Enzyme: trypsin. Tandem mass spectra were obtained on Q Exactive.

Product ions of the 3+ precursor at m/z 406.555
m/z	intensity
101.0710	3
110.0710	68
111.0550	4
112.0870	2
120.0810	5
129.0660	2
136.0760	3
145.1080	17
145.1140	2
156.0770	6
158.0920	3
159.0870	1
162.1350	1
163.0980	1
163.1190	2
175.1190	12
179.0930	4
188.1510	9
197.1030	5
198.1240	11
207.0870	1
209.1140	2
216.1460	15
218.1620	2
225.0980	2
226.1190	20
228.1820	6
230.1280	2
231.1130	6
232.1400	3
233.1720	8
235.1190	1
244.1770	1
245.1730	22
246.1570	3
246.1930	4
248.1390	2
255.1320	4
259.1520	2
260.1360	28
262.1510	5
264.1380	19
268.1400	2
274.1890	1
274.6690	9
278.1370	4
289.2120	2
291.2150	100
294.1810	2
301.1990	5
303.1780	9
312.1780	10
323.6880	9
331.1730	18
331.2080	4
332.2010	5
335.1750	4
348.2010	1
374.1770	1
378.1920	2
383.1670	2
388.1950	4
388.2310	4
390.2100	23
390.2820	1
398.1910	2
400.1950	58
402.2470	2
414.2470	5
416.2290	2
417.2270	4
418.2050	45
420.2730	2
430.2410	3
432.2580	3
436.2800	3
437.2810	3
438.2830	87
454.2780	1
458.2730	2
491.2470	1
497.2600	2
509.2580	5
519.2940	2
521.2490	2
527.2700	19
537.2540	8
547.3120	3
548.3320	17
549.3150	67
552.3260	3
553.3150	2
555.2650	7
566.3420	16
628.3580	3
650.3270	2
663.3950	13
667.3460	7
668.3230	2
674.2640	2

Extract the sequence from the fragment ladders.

Precursor neutral mass is 1216.643 Da (m/z 406.555, charge state 3+).

Take water plus a proton (19.018) as the start and read the y series from the C-terminus:
y1 291.2150: +272.1972 = K(+144.10)
y2 438.2830: +147.0680 = F
y3 566.3420: +128.0590 = Q
y4 663.3950: +97.0530 = P
Gap from the last y ion to MH+: 554.26 = an unassigned stretch

b ladder, starting at 1.007 for a proton, read from the N-terminus:
b1 260.1360: +259.1287 = D with the terminal +144.10
b2 331.1730: +71.0370 = A
b3 418.2050: +87.0320 = S
b4 555.2650: +137.0600 = H

The peptide in the match is [+144.1021]-DASHPQFK[+144.1021], at 1216.644 Da by calculation.

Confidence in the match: 0.99
Fragment ions: imm. Q 101.07, imm. H 110.07, imm. F 120.08, cleaved tag 145.11, int SH-CO 197.10, int PQ-CO 198.12, int SH-H2O 207.09, int SH 225.10, int PQ 226.12, a1 232.14, int HP 235.12, b1 260.14, y1-NH3 274.19, b4++ 278.14, y1 291.22, a2 303.18, y4-NH3++ 323.69, b2 331.17, y4++ 332.20, a3 390.21, b3-H2O 400.20, b3 418.21, y2-H2O 420.27, y2 438.28, a4 527.27, b4-H2O 537.25, y3-H2O 548.33, y3-NH3 549.32, b4 555.27, y3 566.34, y4 663.40